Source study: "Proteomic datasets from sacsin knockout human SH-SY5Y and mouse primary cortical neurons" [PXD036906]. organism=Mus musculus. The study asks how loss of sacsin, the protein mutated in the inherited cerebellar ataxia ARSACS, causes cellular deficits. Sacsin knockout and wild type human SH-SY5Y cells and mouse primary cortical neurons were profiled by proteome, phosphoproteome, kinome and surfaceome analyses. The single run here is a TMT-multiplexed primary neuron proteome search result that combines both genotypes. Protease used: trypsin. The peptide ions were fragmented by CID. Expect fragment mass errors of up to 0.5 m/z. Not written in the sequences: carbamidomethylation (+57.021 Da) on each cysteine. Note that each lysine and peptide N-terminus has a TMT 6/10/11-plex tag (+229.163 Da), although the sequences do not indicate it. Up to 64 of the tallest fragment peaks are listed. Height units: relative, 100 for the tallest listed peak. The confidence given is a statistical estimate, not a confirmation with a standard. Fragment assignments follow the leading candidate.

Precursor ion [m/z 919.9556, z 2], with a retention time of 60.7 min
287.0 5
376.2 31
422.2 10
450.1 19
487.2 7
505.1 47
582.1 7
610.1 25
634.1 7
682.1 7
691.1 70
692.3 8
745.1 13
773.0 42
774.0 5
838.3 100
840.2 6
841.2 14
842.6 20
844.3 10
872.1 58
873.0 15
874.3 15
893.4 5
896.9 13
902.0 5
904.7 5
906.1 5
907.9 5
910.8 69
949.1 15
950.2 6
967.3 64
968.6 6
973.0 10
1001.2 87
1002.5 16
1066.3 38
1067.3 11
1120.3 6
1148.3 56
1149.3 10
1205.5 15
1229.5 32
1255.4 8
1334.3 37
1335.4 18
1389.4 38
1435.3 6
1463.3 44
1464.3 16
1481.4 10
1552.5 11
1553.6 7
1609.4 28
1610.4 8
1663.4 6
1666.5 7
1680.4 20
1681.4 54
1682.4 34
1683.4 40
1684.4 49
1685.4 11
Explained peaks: b1 287.0, y1 376.2, a2 422.2, b2 450.1, y2-18 487.2, y2 505.1, a3 582.1, b3 610.1, y3 634.1, y4 691.1, y4 isotope 692.3, a4 745.1, b4 773.0, b4 isotope 774.0, y5 838.3, a5 844.3, b5 872.1, b5 isotope 873.0, p-18^2+ 910.8, y6 967.3, b6 1001.2, y7 1066.3, y7 isotope 1067.3, a7 1120.3, b7 1148.3, b7 isotope 1149.3, b8 1205.5, y8 1229.5, b9 1334.3, b9 isotope 1335.4, y9 1389.4, a10 1435.3, b10 1463.3, b10 isotope 1464.3, y10 1552.5, y10 isotope 1553.6
Best hit: GYCYVEFGEEK
Match confidence: firm
Other candidates: none
PTMs: only the fixed ones
Calculated mass: 1837.8962 Da
Explained intensity: 71%
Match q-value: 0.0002
Protein: Spliceosome associated factor 3, U4/U6 recycling protein (Sart3, Q9JLI8)
Position in protein: 747-757
Order taken from the database: none